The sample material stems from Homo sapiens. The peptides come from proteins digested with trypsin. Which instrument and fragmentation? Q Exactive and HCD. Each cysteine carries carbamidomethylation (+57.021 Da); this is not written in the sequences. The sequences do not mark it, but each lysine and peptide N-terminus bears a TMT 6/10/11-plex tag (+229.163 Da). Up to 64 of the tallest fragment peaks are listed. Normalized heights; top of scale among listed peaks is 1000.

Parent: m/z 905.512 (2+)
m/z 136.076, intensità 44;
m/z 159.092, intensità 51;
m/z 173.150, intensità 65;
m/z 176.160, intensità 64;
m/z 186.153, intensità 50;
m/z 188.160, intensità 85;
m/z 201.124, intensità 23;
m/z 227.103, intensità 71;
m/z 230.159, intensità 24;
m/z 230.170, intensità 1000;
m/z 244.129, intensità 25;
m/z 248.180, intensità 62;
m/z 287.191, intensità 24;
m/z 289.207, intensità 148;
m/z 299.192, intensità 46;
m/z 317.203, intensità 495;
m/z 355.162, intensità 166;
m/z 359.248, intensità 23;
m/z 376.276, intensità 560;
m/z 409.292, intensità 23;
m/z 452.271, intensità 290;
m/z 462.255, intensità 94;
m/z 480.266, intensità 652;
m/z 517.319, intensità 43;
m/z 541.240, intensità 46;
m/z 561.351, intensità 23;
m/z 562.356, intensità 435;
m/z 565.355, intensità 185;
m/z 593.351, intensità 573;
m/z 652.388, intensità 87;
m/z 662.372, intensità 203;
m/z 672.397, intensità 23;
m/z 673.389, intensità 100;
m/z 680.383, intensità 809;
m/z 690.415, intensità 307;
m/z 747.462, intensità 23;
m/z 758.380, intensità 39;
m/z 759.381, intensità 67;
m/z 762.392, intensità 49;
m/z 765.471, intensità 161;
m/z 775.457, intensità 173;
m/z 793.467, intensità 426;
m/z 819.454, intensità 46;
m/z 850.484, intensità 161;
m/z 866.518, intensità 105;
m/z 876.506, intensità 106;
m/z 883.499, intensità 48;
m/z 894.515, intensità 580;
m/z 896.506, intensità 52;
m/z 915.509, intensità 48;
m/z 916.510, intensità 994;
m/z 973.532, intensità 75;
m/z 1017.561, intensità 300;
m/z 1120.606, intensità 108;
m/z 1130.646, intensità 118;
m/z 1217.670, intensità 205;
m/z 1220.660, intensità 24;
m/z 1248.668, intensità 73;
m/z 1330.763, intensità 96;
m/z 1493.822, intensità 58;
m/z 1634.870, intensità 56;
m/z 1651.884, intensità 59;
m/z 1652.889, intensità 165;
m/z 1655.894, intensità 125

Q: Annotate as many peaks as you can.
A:
ion	m/z
y1	376.28
y2	562.36
y3	690.42
y4	819.45
y5	916.51
y6	1017.56
y7	1130.65
y8	1217.67
y9	1330.76
y10	1493.82
b1	317.20
b2	480.27
b3	593.35
b4	680.38
b5	793.47
b6	894.52
b8	1120.61
b9	1248.67
y1-NH3	359.25
y3-NH3	673.39
b2-H2O	462.26
b4-H2O	662.37
b5-H2O	775.46
b6-H2O	876.51
a1	289.21
a2	452.27
a3	565.36
a4	652.39
a5	765.47
a6	866.52
precursor-H2O(2+)	896.51
int LS	201.12
int PE	227.10
int PEQ	355.16
int PEQW	541.24
immonium Y	136.08
immonium W	159.09
cleaved tag	230.17

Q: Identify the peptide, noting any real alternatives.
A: {"SYLSLTPEQWK": "99%"}

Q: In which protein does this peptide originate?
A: Immunoglobulin lambda-1 light chain (P0DOX8), residues 180 to 190; it is shared, with other genes numbering 6.